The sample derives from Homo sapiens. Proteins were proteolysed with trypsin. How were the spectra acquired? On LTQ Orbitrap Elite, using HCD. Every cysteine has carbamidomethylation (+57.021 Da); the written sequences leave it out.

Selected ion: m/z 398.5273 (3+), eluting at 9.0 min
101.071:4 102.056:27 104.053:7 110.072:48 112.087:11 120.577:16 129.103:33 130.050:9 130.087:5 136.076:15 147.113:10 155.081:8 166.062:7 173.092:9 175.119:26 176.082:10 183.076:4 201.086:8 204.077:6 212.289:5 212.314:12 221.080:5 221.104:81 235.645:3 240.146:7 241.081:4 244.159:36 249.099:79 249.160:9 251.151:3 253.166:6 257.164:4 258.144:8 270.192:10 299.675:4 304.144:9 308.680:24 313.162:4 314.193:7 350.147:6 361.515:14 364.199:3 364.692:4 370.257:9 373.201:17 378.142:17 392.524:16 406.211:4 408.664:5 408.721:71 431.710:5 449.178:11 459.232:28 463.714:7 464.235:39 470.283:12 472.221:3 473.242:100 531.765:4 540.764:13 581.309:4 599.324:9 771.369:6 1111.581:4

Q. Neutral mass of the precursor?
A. That works out to 1192.560 Da: (m/z − 1.00728) × 3.

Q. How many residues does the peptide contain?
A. A total of 10 residues.

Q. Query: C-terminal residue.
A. Arginine, symbol R.

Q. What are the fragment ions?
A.
175.12	y1
244.16	y4++
308.68	y5++
373.20	y6++
408.72	y7++
473.24	y8++
361.52	y9+++
249.10	b2
378.14	b3
449.18	b4
314.19	y2-NH3
470.28	y4-NH3
235.65	y4-NH3++
599.32	y5-NH3
299.68	y5-H2O++
364.20	y6-H2O++
364.69	y6-NH3++
464.24	y8-H2O++
221.10	a2
350.15	a3
392.52	precursor-H2O+++
173.09	internal EA-CO
183.08	internal EA-H2O
201.09	internal EA
101.07	immonium Q
102.06	immonium E
110.07	immonium H
112.09	immonium R-NH3

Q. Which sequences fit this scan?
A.
* (-17.03)-QHEAEEGVRR, 0.99